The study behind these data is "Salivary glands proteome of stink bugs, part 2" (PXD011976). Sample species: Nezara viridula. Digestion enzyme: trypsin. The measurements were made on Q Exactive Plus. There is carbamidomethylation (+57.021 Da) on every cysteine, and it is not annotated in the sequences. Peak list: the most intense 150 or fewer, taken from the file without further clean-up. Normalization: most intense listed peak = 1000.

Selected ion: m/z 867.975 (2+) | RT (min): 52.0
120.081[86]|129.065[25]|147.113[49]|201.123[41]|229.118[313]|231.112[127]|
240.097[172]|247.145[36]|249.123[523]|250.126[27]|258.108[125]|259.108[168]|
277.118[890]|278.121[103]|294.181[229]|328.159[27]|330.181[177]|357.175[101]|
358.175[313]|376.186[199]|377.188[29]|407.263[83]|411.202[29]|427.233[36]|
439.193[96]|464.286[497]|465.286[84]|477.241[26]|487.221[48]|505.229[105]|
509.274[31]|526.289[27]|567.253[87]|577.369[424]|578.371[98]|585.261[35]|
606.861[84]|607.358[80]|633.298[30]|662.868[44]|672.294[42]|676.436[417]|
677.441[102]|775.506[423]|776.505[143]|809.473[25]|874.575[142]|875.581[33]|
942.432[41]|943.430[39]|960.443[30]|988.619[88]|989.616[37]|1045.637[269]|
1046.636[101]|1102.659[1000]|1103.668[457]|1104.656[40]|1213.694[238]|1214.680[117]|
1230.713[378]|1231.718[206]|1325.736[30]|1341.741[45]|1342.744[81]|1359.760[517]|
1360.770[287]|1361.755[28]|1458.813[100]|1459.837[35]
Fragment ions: 147.113 = y1; 294.181 = y2; 407.263 = y3; 464.286 = y4; 577.369 = y5; 676.436 = y6; 775.506 = y7; 874.575 = y8; 988.619 = y9; 1045.637 = y10; 1102.659 = y11; 1230.713 = y12; 1359.760 = y13; 277.118 = b2; 376.186 = b3; 505.229 = b4; 960.443 = b9; 1213.694 = y12-NH3; 1341.741 = y13-H2O; 1342.744 = y13-NH3; 259.108 = b2-H2O; 358.175 = b3-H2O; 487.221 = b4-H2O; 672.294 = b6-H2O; 942.432 = b9-H2O; 249.123 = a2; 201.123 = internal-VE-CO; 229.118 = internal-VE; 240.097 = internal-EQ-H2O; 247.145 = internal-FV; 258.108 = internal-EQ; 328.159 = internal-GGNV; 357.175 = internal-VEQ; 120.081 = immonium F; 250.126 = a2+i; 278.121 = b2+i; 377.188 = b3+i; 465.286 = y4+i; 578.371 = y5+i; 677.441 = y6+i; 776.505 = y7+i; 875.581 = y8+i; 943.430 = b9-H2O+i; 989.616 = y9+i; 1046.636 = y10+i; 1103.668 = y11+i; 1231.718 = y12+i; 1360.770 = y13+i
Candidate: EFVEQGGNVVVLGLFK
Probability correct: 99%
Elemental formula: C81H127N19O23
Intensity explained: 88%
Cleavages seen: 14 of 15
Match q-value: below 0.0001
Protein match: Protein disulfide-isomerase (NEZAVI_LOCUS9495, A0A9P0HDX3)
Protein positions: 144-159
Organism: Nezara viridula
Stretches of unproven order: E1-F2